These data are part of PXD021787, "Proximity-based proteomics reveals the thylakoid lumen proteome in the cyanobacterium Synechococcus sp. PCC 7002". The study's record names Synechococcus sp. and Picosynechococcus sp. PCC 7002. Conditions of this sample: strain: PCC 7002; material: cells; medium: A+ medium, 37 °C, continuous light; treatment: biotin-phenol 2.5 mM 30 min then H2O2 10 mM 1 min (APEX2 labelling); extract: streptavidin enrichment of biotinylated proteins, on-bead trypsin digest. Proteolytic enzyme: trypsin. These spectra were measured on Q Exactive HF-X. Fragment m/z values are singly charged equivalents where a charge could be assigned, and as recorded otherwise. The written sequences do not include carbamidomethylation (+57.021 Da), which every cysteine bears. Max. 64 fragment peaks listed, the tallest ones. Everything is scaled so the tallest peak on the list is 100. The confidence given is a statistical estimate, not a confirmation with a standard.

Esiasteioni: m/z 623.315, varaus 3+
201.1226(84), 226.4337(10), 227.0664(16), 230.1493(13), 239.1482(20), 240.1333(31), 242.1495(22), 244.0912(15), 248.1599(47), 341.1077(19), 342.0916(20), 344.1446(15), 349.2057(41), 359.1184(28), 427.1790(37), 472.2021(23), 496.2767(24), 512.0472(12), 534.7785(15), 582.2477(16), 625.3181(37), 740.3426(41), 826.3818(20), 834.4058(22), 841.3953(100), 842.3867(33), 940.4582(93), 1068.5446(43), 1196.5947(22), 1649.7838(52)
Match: SLQDDIQKVTDEFTTK, 0.99
Modifications: none
Calculated mass: 1866.9211 Da
Share of listed intensity explained: 80%
Bond coverage: 10 of 15
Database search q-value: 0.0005
Protein match: Ribosome-recycling factor (frr, B1XJ13)
Protein positions: 152-167
Observed mass: 1866.923 Da
Stretches of unproven order: S1-L2, Q3-I6, T15-K16
Fragment ions:
201.1226 → b2+
230.1493 → y2-H2O+
242.1495 → int(LQ)
244.0912 → int(QD)
248.1599 → y2+
344.1446 → int(DDI)
349.2057 → y3+
359.1184 → int(QDD)
427.1790 → b4-NH3+
472.2021 → int(LQDD)
496.2767 → y4+
534.7785 → y9++
625.3181 → y5+
740.3426 → y6+
834.4058 → y14++
841.3953 → y7+
940.4582 → y8+
1068.5446 → y9+
1196.5947 → y10+
1649.7838 → y14-H2O+